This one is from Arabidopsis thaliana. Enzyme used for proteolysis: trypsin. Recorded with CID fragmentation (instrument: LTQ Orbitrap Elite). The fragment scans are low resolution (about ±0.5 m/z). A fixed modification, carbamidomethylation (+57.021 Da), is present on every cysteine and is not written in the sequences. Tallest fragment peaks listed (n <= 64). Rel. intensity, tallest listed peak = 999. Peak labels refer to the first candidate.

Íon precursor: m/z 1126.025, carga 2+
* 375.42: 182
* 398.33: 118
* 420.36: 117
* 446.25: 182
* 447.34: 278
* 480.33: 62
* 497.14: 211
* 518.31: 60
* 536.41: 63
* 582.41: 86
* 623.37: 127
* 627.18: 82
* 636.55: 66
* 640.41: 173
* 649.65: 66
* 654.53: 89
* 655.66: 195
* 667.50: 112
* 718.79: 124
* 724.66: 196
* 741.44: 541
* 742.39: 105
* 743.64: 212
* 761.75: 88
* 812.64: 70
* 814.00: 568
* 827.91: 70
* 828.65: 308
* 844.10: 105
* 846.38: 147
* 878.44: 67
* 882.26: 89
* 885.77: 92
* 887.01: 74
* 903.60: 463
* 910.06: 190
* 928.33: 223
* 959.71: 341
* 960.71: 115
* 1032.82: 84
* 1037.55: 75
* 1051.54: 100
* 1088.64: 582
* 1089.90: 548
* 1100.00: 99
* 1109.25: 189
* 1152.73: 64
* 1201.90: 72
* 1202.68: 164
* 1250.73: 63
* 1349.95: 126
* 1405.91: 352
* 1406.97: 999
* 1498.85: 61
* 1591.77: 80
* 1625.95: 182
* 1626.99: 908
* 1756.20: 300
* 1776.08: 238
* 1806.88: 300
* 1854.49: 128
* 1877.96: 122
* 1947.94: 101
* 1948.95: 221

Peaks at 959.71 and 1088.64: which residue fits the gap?
That is a gap of 128.93, so it matches glutamate (E) (residue mass 129.04).

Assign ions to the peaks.
- y3, 375.42
- y4, 446.25
- y6, 654.53
- y7, 741.44
- y8, 812.64
- y9, 959.71
- y10, 1088.64
- y11, 1201.90
- y13, 1405.91
- y15, 1625.95
- b4, 398.33
- b8, 846.38
- b9, 903.60
- b19, 1947.94
- y6-H2O, 636.55
- b5-NH3, 480.33
- b8-H2O, 828.65
- a7, 655.66
- y7 isotope, 742.39
- y9 isotope, 960.71

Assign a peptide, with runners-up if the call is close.
#1 (pyro)-QTGQVEGYGFIEFASHAAAER (very high, 99%)

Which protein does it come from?
Polyadenylate-binding protein RBP45B (RBP45B, Q9SAB3), residues 98 to 118 (other genes whose proteins hold it: 1).

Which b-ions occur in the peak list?
b4, b8, b9 and b19.

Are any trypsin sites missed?
Missed cleavages: none.

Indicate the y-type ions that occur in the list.
y3, y4, y6, y7, y8, y9, y10, y11, y13 and y15.